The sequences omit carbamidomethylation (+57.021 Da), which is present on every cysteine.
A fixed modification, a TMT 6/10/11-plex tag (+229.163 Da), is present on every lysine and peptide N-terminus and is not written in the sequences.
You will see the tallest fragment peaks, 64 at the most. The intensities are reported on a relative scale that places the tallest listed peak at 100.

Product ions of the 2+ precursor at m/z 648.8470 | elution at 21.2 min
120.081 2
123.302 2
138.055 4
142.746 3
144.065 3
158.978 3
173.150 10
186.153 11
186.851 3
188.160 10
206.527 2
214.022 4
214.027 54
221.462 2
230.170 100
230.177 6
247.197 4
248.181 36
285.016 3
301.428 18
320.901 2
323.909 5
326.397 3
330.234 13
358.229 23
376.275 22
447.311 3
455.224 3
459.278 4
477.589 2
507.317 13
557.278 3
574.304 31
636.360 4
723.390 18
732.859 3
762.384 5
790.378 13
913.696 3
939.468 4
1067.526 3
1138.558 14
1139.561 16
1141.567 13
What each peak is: y1 = 376.275 | y2 = 507.317 | y3 = 636.360 | y4 = 723.390 | y6 = 939.468 | b1 = 358.229 | b2 = 459.278 | b3 = 574.304 | b5 = 790.378 | b3-NH3 = 557.278 | a1 = 330.234 | a5 = 762.384 | cleaved tag = 230.170
Best match: QTDSEMK, very strong, 99%
Formula: C48[13C]8H95N11[15N]2O19S; Theoretical neutral mass: 1295.6797 Da; Precursor mass error: -0.2 ppm; Explained intensity: 50%; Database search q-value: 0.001; Protein: Metal transporter CNNM2 (Cnnm2, Q3TWN3); Residues: 611-617; Taxon: Mus musculus; Observed mass: 1295.679 Da; Order not fixed by the main ion series: none

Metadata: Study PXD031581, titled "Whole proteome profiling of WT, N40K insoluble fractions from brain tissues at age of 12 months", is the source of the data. The sample comes from Mus musculus. Sample conditions: run type: fraction series; material: hippocampus; time: 12 months of age; extract: RIPA-insoluble fraction (8 M urea, 2% SDS); tmt mix: wild type and N40K transgenic; fraction: 25. The proteins underwent trypsin digestion. Spectra from Q Exactive HF, fragmentation method HCD.